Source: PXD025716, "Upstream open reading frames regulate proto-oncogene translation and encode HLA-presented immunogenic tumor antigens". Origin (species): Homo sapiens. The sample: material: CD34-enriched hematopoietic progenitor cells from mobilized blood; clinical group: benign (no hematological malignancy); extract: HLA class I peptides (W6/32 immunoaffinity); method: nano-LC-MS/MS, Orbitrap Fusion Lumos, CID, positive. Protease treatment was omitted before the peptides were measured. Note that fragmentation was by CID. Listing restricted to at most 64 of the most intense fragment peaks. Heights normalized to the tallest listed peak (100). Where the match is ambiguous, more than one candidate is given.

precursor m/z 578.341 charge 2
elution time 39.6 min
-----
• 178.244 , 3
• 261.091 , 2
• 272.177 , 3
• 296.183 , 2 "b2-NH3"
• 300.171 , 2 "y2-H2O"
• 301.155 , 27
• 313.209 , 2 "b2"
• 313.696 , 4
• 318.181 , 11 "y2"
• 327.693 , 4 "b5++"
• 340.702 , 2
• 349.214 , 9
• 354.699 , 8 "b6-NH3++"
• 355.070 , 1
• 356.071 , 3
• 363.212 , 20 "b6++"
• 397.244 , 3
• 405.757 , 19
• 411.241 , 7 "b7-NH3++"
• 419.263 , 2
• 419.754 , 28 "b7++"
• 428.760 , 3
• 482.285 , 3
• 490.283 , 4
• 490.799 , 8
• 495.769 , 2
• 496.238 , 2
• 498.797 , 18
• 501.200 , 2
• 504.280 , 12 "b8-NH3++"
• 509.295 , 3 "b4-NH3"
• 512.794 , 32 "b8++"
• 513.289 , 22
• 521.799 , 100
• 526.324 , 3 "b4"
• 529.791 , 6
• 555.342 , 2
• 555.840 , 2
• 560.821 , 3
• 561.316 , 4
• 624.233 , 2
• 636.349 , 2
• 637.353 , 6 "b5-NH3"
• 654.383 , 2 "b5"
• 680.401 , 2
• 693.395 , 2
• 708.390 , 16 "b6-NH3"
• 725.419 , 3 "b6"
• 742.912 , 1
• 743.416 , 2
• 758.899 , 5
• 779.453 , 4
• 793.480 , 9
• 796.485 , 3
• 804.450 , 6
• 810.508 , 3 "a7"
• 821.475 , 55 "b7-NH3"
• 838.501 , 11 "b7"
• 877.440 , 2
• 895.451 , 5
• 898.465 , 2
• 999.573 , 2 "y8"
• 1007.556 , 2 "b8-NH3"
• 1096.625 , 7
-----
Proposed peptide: RRVNQAIWL, 99%
PTMs: none; Theoretical neutral mass: 1154.6673 Da; Explained intensity: 42%; Cleavages seen: 7 of 8; Source protein: Small ribosomal subunit protein uS7 (RPS5, P46782); Location: 145-153; Stretches of unproven order: V3-N4